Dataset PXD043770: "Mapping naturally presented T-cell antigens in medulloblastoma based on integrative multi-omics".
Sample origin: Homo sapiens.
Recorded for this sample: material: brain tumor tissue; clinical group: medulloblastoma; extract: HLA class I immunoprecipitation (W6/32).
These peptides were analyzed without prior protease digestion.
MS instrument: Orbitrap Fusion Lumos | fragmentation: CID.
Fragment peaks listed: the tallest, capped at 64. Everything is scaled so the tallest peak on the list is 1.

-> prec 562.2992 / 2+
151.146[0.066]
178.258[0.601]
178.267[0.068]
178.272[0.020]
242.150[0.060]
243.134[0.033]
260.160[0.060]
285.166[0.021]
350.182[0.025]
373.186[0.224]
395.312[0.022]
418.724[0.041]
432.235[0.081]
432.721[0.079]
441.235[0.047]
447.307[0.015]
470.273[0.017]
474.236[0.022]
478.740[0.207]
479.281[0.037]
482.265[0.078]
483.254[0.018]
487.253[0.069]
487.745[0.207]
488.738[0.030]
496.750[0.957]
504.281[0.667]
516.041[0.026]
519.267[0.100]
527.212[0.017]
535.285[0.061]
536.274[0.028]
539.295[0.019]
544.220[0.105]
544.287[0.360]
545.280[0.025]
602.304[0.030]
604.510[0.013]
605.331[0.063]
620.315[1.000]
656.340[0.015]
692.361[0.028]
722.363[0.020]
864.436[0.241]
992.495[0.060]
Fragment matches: 260.16 is y2, 504.28 is y4, 605.33 is y5, 692.36 is y6, 285.17 is b2, 432.24 is b3, 519.27 is b4, 620.32 is b5, 864.44 is b7, 432.72 is b7++, 992.50 is b8, 496.75 is b8++, 242.15 is y2-H2O, 243.13 is y2-NH3, 487.25 is y4-NH3, 602.30 is b5-H2O, 350.18 is b6-H2O++, 487.75 is b8-H2O++, 373.19 is internal-PFQ, 474.24 is internal-TPFQ
Proposed peptide: RQFSTPFQL
ID confidence: confident
Molecular formula: C52H78N14O14
Precursor mass error: +1.5 ppm
Intensity explained: 67%
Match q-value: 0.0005
Protein's organism: Homo sapiens
Residues whose order the peaks leave open: R1-Q2, P6-F7